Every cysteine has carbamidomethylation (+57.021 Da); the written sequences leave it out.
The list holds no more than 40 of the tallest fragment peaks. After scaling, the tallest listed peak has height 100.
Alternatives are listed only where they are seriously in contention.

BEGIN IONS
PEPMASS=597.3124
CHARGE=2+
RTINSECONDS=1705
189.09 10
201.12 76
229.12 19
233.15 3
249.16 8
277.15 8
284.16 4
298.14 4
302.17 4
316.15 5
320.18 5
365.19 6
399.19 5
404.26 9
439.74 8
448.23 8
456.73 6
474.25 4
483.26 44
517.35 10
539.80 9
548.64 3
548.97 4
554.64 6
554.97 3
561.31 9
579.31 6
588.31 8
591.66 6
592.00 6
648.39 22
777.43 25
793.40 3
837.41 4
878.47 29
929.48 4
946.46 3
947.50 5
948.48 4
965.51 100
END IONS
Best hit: DISTEMIRTK 0.99
Formula: C49H88N14O18S
Explained intensity: 81%
Backbone bonds with an ion: 8 of 9
Marked peaks: 404.26 y3, 517.35 y4, 648.39 y5, 777.43 y6, 878.47 y7, 439.74 y7(2+), 965.51 y8, 483.26 y8(2+), 539.80 y9(2+), 229.12 b2, 316.15 b3, 946.46 b8, 947.50 y8-H2O, 948.48 y8-NH3, 474.25 y8-H2O(2+), 298.14 b3-H2O, 399.19 b4-H2O, 201.12 a2, 588.31 precursor-H2O(2+), 189.09 ST internal, 284.16 IST-H2O internal, 302.17 IST internal

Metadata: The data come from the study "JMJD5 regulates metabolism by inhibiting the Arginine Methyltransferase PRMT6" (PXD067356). The study covers Homo sapiens and Mus musculus. Recorded for this sample: genotype: JMJD5 catalytically dead mutant. Protein cleavage by trypsin. How were the spectra acquired? On Orbitrap Fusion Lumos, using HCD.